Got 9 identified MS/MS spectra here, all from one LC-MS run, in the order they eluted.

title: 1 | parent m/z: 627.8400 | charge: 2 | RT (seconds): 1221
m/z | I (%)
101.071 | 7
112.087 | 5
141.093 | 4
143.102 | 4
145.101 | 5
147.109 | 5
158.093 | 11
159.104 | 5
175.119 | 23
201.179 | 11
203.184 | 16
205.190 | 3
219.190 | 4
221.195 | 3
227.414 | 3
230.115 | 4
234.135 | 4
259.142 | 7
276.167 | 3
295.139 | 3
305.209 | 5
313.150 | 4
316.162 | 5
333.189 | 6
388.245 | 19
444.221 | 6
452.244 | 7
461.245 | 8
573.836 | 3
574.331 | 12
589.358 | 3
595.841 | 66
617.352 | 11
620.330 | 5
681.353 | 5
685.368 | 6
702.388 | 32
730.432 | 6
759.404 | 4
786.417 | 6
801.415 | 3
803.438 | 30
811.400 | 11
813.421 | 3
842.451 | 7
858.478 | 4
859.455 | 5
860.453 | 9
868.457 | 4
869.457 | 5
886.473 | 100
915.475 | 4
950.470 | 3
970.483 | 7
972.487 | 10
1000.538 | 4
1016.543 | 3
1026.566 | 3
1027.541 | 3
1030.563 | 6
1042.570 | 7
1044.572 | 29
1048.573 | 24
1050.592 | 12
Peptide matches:
1) [+304.2054]-M[+15.9949]TQLQGTR (confident)
Fragment ions: 175.119 is y1, 276.167 is y2, 333.189 is y3, 461.245 is y4, 574.331 is y5, 702.388 is y6, 803.438 is y7, 452.244 is b1, 681.353 is b3, 158.093 is y1-NH3, 259.142 is y2-NH3, 316.162 is y3-NH3, 444.221 is y4-NH3, 685.368 is y6-NH3, 786.417 is y7-NH3, 617.352 is b3-CH4SO, 595.841 is precursor-CH4SO^2+, 101.071 is Q immonium, 112.087 is R-NH3 immonium

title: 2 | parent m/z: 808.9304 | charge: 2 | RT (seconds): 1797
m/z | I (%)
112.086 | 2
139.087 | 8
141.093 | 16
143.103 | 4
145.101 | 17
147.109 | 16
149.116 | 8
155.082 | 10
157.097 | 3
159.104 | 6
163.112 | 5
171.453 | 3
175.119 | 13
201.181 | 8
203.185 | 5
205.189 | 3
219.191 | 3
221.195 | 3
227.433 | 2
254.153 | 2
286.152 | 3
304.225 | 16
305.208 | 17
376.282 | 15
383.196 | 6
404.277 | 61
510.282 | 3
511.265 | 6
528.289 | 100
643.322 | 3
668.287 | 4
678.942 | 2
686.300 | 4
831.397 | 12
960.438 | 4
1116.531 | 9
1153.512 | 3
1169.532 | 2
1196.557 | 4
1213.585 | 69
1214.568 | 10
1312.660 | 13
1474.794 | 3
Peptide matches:
1) [+304.2054]-VPGVESTDGPAQR (confident)
Fragment ions: 175.119 is y1, 528.289 is y5, 643.322 is y6, 831.397 is y8, 960.438 is y9, 1116.531 is y11, 1213.585 is y12, 404.277 is b1, 286.152 is y2-NH3, 511.265 is y5-NH3, 1196.557 is y12-NH3, 376.282 is a1, 155.082 is internal PG, 157.097 is internal GV, 383.196 is internal PGVE, 112.086 is R-NH3 immonium

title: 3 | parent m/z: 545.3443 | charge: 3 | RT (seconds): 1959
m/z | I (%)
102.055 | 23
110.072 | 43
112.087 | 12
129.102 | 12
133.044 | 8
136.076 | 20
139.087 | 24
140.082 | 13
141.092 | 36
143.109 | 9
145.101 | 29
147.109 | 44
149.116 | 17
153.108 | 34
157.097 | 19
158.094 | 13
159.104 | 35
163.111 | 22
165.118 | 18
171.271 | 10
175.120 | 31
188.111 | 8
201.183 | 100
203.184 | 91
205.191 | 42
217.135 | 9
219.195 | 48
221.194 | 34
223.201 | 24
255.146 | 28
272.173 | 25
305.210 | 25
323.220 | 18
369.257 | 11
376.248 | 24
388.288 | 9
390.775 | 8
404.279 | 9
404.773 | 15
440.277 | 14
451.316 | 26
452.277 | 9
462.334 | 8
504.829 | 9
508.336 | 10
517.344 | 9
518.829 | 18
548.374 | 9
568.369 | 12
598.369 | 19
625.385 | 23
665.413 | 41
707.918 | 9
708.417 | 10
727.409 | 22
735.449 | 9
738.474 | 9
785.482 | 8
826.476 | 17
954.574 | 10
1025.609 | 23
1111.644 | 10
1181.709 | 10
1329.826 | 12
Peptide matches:
1) [+304.2054]-AK[+304.2054]VEVNIPR (confident)
Fragment ions: 175.120 is y1, 272.173 is y2, 598.369 is y5, 727.409 is y6, 826.476 is y7, 376.248 is b1, 404.773 is b2^2+, 518.829 is b4^2+, 568.369 is b5^2+, 625.385 is b6^2+, 158.094 is y1-NH3, 255.146 is y2-NH3, 102.055 is E immonium, 112.087 is R-NH3 immonium, 305.210 is cleaved tag

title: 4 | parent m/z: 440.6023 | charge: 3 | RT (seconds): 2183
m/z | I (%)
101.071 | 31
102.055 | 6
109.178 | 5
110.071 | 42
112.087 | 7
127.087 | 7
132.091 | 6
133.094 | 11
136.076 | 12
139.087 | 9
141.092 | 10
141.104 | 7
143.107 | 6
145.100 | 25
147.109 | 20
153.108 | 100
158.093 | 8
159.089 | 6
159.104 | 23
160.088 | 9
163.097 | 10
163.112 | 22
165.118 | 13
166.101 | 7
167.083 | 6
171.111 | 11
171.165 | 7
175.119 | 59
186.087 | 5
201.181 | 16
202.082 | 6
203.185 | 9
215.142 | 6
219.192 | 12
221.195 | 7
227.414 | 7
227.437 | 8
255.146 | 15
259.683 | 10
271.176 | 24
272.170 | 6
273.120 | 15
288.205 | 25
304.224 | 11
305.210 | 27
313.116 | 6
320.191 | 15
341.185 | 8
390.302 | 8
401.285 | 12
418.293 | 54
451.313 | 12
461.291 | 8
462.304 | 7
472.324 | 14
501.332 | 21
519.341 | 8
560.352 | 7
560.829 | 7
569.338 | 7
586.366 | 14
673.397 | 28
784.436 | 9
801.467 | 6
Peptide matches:
1) [+304.2054]-LTQSNAILR (confident)
Fragment ions: 175.119 is y1, 288.205 is y2, 401.285 is y3, 472.324 is y4, 586.366 is y5, 673.397 is y6, 801.467 is y7, 418.293 is b1, 519.341 is b2, 158.093 is y1-NH3, 271.176 is y2-NH3, 569.338 is y5-NH3, 784.436 is y7-NH3, 501.332 is b2-H2O, 390.302 is a1, 273.120 is internal SNA, 101.071 is Q immonium, 112.087 is R-NH3 immonium, 305.210 is cleaved tag

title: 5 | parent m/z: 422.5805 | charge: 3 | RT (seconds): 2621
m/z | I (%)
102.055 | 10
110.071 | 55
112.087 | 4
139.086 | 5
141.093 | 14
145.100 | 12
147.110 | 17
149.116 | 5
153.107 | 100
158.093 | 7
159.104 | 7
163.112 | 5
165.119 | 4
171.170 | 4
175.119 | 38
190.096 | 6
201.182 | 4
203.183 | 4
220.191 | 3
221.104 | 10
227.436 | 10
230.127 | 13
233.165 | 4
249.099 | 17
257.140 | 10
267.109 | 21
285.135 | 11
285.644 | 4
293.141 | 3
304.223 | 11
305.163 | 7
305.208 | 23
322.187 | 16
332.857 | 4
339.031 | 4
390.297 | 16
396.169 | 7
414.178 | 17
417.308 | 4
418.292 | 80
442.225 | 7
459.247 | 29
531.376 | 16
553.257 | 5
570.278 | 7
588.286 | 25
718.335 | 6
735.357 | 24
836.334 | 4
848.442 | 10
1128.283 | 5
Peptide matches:
1) [+304.2054]-ILFEHFR (confident)
Fragment ions: 175.119 is y1, 322.187 is y2, 459.247 is y3, 230.127 is y3^2+, 588.286 is y4, 735.357 is y5, 848.442 is y6, 418.292 is b1, 531.376 is b2, 158.093 is y1-NH3, 305.163 is y2-NH3, 442.225 is y3-NH3, 570.278 is y4-H2O, 285.644 is y4-H2O^2+, 718.335 is y5-NH3, 390.297 is a1, 249.099 is internal EH-H2O, 257.140 is internal HF-CO, 267.109 is internal EH, 285.135 is internal HF, 396.169 is internal FEH-H2O, 414.178 is internal FEH, 102.055 is E immonium, 110.071 is H immonium, 112.087 is R-NH3 immonium

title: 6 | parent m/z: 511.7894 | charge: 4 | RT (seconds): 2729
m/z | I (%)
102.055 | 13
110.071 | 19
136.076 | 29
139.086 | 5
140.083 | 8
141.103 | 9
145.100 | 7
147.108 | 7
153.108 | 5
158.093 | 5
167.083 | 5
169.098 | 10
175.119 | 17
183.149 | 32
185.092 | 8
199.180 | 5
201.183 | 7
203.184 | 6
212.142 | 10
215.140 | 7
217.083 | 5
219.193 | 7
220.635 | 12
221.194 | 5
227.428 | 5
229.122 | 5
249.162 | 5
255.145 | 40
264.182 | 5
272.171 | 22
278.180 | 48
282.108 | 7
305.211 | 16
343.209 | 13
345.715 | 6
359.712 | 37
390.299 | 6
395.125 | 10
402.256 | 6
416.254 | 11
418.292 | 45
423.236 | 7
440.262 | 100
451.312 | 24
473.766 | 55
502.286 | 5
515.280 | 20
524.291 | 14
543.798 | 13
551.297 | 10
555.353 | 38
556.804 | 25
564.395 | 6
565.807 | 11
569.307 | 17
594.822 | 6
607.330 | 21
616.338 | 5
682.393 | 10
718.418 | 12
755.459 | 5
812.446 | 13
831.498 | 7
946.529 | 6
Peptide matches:
1) [+304.2054]-IHYLDTTTLIEPAPR (confident)
Fragment ions: 175.119 is y1, 272.171 is y2, 343.209 is y3, 440.262 is y4, 220.635 is y4^2+, 569.307 is y5, 682.393 is y6, 607.330 is y11^2+, 418.292 is b1, 555.353 is b2, 278.180 is b2^2+, 718.418 is b3, 359.712 is b3^2+, 831.498 is b4, 416.254 is b4^2+, 946.529 is b5, 473.766 is b5^2+, 524.291 is b6^2+, 158.093 is y1-NH3, 255.145 is y2-NH3, 423.236 is y4-NH3, 551.297 is y5-H2O, 515.280 is b6-H2O^2+, 565.807 is b7-H2O^2+, 616.338 is b8-H2O^2+, 390.299 is a1, 141.103 is internal PA-CO, 169.098 is internal PA, 215.140 is internal TL, 217.083 is internal DT, 102.055 is E immonium, 110.071 is H immonium, 136.076 is Y immonium, 305.211 is cleaved tag

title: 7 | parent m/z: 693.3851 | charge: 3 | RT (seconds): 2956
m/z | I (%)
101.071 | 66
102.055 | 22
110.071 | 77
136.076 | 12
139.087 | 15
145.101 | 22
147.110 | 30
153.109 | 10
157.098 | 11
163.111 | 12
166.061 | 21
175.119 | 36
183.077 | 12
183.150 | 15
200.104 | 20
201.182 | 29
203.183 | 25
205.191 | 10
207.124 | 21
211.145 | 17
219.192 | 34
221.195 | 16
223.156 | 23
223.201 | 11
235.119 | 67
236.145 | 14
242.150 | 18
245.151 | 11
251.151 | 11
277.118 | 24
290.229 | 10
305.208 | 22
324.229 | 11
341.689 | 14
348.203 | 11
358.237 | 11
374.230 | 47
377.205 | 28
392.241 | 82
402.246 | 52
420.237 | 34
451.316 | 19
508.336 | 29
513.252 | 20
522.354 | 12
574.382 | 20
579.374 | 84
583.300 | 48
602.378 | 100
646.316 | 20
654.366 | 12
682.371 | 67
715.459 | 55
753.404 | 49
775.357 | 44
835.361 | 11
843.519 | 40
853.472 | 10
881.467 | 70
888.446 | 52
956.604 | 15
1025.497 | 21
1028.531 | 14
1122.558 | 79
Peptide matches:
1) [+304.2054]-SPLLQLPHIEEDNLR (confident)
Fragment ions: 175.119 is y1, 402.246 is y3, 646.316 is y5, 775.357 is y6, 888.446 is y7, 1025.497 is y8, 513.252 is y8^2+, 1122.558 is y9, 392.241 is b1, 602.378 is b3, 715.459 is b4, 843.519 is b5, 956.604 is b6, 574.382 is a3, 324.229 is internal PLL, 348.203 is internal LPH, 101.071 is Q immonium, 102.055 is E immonium, 110.071 is H immonium

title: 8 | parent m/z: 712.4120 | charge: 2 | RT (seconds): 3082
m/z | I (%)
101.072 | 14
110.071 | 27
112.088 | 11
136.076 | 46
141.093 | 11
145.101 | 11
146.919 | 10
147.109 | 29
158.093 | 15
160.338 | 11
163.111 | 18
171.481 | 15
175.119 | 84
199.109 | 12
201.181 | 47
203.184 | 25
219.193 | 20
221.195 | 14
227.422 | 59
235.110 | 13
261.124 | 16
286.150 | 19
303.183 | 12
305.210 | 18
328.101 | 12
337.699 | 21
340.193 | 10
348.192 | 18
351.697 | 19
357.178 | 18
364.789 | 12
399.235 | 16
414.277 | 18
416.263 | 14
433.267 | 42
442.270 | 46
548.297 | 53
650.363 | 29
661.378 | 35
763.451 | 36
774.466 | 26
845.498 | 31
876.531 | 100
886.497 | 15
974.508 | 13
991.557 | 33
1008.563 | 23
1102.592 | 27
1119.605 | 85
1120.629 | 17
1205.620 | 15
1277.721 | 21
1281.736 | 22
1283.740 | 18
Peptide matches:
1) [+304.2054]-QDLLAYLQR (confident)
Fragment ions: 175.119 is y1, 303.183 is y2, 416.263 is y3, 650.363 is y5, 763.451 is y6, 876.531 is y7, 991.557 is y8, 433.267 is b1, 548.297 is b2, 661.378 is b3, 774.466 is b4, 845.498 is b5, 1008.563 is b6, 158.093 is y1-NH3, 286.150 is y2-NH3, 399.235 is y3-NH3, 235.110 is internal AY, 348.192 is internal LAY, 101.072 is Q immonium, 112.088 is R-NH3 immonium, 136.076 is Y immonium, 305.210 is cleaved tag

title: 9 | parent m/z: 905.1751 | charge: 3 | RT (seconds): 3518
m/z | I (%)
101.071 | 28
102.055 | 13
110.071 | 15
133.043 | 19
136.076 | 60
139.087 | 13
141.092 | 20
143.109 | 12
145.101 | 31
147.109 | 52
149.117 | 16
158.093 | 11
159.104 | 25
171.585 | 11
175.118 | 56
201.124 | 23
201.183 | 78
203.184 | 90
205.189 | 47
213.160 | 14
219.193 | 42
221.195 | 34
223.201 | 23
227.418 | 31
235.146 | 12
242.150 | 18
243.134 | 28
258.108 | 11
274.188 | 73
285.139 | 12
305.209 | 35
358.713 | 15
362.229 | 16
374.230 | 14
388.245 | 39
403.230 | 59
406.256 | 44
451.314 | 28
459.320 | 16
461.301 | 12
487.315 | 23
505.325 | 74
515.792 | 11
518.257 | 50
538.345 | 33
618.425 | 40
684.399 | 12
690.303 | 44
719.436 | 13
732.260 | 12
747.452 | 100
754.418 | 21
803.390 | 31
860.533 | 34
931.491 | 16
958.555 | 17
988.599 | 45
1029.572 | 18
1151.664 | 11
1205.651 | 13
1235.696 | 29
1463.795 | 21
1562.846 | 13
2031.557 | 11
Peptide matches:
1) [+304.2054]-TVLELQYVLDK[+304.2054]LGDDEVR (confident)
Fragment ions: 175.118 is y1, 274.188 is y2, 403.230 is y3, 518.257 is y4, 690.303 is y6, 803.390 is y7, 1235.696 is y8, 1463.795 is y10, 1562.846 is y11, 406.256 is b1, 505.325 is b2, 618.425 is b3, 747.452 is b4, 860.533 is b5, 988.599 is b6, 1151.664 is b7, 158.093 is y1-NH3, 487.315 is b2-H2O, 213.160 is internal VL, 242.150 is internal LQ, 243.134 is internal LE, 101.071 is Q immonium, 102.055 is E immonium, 136.076 is Y immonium, 305.209 is cleaved tag

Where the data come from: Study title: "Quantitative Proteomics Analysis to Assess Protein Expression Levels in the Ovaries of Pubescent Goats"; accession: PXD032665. Sample from Capra hircus. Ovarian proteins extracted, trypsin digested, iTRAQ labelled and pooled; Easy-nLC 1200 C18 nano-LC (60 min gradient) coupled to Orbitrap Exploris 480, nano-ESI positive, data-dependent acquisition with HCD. Sample conditions: strain: Anhui white goat; material: ovary; itraq mix: prepubertal and pubertal ovaries. The sample was digested using trypsin.